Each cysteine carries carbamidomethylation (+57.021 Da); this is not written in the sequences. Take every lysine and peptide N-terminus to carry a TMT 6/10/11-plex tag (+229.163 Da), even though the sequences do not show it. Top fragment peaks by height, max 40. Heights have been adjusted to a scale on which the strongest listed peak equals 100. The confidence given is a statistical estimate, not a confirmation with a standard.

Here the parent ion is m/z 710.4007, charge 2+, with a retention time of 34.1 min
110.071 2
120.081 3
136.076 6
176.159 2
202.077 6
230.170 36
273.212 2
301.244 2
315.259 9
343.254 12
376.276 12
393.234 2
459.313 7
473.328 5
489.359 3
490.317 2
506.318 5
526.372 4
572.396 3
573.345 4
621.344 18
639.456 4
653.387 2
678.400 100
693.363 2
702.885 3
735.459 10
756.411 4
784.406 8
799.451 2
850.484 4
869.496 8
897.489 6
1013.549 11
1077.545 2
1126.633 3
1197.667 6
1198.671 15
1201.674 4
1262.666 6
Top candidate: IYDYIM[Oxidation]K
Assignment confidence: 99%
Next best: none close
Modifications: oxidation on M6 | Calculated monoisotopic mass: 1418.7885 Da | Precursor error: -1.2 ppm | Explained intensity: 76% | Cleavages seen: 6 of 6 | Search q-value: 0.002 | Order taken from the database: none
Matched peaks:
136.076	Imm-Y
230.170	cleaved tag
315.259	a1
343.254	b1
376.276	y1
459.313	y2-CH4SO
506.318	b2
572.396	y3-CH4SO
621.344	b3
678.400	p-CH4SO 2+
735.459	y4-CH4SO
756.411	a4
784.406	b4
799.451	y4
850.484	y5-CH4SO
869.496	a5
897.489	b5
1013.549	y6-CH4SO
1077.545	y6

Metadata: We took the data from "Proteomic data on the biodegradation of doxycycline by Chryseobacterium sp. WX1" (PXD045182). Organism(s): Chryseobacterium sp. P567. Sample details: strain: WX1; material: cells; time: 24 h; medium: doxycycline degradation medium. Enzymatic digestion was performed using trypsin. Instrument: Orbitrap Exploris 480; fragmentation: HCD.